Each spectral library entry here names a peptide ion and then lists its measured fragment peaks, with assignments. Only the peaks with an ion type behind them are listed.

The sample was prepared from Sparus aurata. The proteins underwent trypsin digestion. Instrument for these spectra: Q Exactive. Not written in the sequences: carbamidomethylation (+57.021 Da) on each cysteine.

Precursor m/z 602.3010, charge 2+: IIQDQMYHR
Ion at 84.045, int. 119 Q-NH3 immonium;
Ion at 86.097, int. 1000 L/I immonium;
Ion at 101.071, int. 240 Q immonium;
Ion at 104.053, int. 85 M immonium;
Ion at 110.071, int. 67 H immonium;
Ion at 112.087, int. 56 R-NH3 immonium;
Ion at 136.076, int. 62 Y immonium;
Ion at 175.119, int. 229 y1;
Ion at 199.180, int. 517 a2;
Ion at 227.175, int. 69 b2;
Ion at 242.150, int. 64 IQ internal;
Ion at 244.092, int. 53 QD internal;
Ion at 312.177, int. 86 y2;
Ion at 367.674, int. 35 y5++;
Ion at 475.240, int. 110 y3;
Ion at 480.210, int. 161 y7-H2O++;
Ion at 545.754, int. 58 y8++;
Ion at 606.279, int. 93 y4;
Ion at 734.337, int. 175 y5;
Ion at 849.366, int. 214 y6;
Ion at 960.397, int. 55 y7-NH3;
Ion at 977.424, int. 276 y7
Probability: 99%

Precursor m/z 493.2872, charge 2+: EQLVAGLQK
Ion at 72.081, int. 389 V immonium;
Ion at 84.045, int. 246 E-H2O immonium;
Ion at 84.081, int. 103 K-NH3 immonium;
Ion at 86.097, int. 1000 L/I immonium;
Ion at 102.055, int. 187 a1;
Ion at 129.066, int. 469 AG internal;
Ion at 129.102, int. 240 y1-H2O;
Ion at 130.086, int. 103 y1-NH3;
Ion at 147.112, int. 106 y1;
Ion at 240.098, int. 430 b2-H2O;
Ion at 241.081, int. 100 b2-NH3;
Ion at 242.149, int. 196 QL internal;
Ion at 257.160, int. 99 y2-H2O;
Ion at 258.144, int. 209 y2-NH3;
Ion at 275.170, int. 115 y2;
Ion at 353.181, int. 379 b3-H2O;
Ion at 445.275, int. 200 y4;
Ion at 516.312, int. 455 y5;
Ion at 615.380, int. 213 y6
Probability: 99%